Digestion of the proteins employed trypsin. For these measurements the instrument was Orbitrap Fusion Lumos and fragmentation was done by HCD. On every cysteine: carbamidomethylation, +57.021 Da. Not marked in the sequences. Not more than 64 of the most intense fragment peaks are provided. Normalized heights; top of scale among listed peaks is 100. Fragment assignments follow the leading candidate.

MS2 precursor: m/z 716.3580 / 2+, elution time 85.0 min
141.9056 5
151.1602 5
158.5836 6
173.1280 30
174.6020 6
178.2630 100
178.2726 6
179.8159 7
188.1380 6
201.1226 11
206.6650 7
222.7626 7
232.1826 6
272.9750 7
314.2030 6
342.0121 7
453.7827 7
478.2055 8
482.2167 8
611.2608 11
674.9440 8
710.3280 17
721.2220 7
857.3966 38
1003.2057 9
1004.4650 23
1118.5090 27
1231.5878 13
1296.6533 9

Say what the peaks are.
857.3966 is y6 | 173.1280 is a2 | 1118.5090 is y8 | 1004.4650 is y7 | 710.3280 is y5 | 1231.5878 is y9 | 201.1226 is b2 | 611.2608 is y4 | 482.2167 is y3 | 314.2030 is b3

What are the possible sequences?
SIINFFVECFR - firm